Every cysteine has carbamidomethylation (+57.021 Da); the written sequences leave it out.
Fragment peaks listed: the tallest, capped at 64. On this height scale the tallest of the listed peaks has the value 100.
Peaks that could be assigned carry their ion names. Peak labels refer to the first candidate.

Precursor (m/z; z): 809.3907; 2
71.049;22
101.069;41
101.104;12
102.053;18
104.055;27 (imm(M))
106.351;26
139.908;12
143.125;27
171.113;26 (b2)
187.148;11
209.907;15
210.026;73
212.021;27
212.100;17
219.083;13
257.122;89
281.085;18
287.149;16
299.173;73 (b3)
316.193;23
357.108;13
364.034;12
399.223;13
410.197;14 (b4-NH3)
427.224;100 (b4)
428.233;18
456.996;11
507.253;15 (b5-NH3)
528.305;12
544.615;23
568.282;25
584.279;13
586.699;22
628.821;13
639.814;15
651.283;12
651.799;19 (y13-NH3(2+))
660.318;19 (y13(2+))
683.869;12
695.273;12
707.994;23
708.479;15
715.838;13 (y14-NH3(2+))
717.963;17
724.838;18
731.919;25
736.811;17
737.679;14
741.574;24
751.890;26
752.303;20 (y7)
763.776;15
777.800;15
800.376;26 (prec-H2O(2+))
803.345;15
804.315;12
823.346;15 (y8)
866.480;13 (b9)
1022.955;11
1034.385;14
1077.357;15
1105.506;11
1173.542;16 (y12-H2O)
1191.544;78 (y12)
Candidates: {"VAQQPGTLAACEMGGK": "90%"}
Modifications: only the fixed ones
Formula: C66H112N20O23S2
Theoretical neutral mass: 1616.7651 Da
Precursor error: +1.1 ppm
Source protein: Aldehyde dehydrogenase (putA, I3R3V2)
Residues: 239-254
Taxon: Haloferax mediterranei
Neutral mass: 1616.767 Da
Order not fixed by the main ion series: V1-A2, P5-L8, A10-K16

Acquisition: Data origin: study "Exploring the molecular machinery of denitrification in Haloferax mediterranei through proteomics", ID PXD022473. Sample species: Haloferax mediterranei ATCC 33500. Protease used: trypsin. Dissociation method: CID.